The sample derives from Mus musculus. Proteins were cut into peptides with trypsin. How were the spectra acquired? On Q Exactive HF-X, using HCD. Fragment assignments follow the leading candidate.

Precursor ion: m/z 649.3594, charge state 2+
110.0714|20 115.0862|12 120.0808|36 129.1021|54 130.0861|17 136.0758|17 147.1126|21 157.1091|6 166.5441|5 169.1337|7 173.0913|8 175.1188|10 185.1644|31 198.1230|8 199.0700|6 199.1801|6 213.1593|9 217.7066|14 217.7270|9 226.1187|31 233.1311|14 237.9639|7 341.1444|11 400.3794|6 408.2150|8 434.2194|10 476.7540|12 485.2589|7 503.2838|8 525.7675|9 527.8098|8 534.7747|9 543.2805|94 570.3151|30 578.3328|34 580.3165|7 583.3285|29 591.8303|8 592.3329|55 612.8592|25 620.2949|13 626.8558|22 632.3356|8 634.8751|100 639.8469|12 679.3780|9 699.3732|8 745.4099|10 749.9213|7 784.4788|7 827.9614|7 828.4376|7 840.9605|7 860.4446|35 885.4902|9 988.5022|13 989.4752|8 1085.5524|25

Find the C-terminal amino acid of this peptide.
S = serine.

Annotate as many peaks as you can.
185.1644 a2, 213.1593 b2, 341.1444 int. PQD, 543.2805 y10++, 632.3356 y6, 745.4099 y7, 860.4446 y8, 988.5022 y9, 1085.5524 y10

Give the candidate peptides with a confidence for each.
VLPQDLERAGLS, 99%